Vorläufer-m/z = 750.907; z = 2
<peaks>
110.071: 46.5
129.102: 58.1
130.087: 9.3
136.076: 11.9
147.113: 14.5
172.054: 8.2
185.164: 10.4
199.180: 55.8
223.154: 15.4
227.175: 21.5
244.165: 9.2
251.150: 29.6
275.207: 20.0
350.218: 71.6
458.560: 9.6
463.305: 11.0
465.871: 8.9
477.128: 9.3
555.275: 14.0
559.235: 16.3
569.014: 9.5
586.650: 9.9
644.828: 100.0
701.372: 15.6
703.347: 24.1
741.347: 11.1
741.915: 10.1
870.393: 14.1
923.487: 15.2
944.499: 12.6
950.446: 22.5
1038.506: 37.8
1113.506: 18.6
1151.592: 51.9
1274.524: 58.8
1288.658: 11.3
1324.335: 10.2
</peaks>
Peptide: VLHLDGDEAYLKK
Match confidence: 0.99
Runners-up: nothing close
Explained intensity: 65%
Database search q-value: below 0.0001
From protein: Sporulation-specific protease (BATR1942_18825, A0ABM5M3F6)
Protein positions: 111-123
Neutral mass: 1499.799 Da
Order not shown by the fragments: G6-A9
Fragment assignments: 644.828 [y11^2], 350.218 [b3], 129.102 [y1-H2O], 1151.592 [y10], 110.071 [H immonium], 1038.506 [y9], 251.150 [int(LH)], 950.446 [b9], 275.207 [y2], 1113.506 [b10], 701.372 [y12^2], 223.154 [int(LH-CO)], 923.487 [y8], 147.113 [y1], 136.076 [Y immonium], 1288.658 [y11], 463.305 [b4], 185.164 [a2], 130.087 [y1-NH3]

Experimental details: organism=Bacillus atrophaeus ATCC 9372. Sample conditions: strain: ATCC 9372; material: spores; extract: SDS-PAGE single band, trypsin digest. Digestion: trypsin. The instrument in this experiment was Q Exactive HF.